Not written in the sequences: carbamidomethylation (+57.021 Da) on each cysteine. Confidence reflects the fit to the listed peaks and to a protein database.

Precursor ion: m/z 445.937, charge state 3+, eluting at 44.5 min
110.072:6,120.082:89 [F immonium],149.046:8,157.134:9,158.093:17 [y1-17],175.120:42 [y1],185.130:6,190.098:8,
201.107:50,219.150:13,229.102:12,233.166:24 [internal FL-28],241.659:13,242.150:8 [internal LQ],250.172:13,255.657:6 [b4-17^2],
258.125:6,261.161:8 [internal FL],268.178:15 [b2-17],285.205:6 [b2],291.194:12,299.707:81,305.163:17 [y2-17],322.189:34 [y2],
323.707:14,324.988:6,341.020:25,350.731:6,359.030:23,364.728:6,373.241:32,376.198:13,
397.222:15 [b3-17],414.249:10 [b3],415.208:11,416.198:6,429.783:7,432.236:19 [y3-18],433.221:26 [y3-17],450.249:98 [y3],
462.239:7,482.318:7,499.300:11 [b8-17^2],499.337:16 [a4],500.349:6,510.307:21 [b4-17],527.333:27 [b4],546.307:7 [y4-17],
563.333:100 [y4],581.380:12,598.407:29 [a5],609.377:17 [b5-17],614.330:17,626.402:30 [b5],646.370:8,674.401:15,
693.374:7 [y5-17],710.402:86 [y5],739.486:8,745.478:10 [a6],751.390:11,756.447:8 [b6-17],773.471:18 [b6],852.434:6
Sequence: KRELVFLQFR
Est. probability: 0.99
PTMs: none
Molecular formula: C63H102N18O14
Calculated monoisotopic mass: 1334.7823 Da
Taxon: Homo sapiens
Residues the ladder does not order: K1-R2

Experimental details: The sample was obtained from Homo sapiens. Proteolysis: trypsin. The technique used to fragment the peptides was HCD.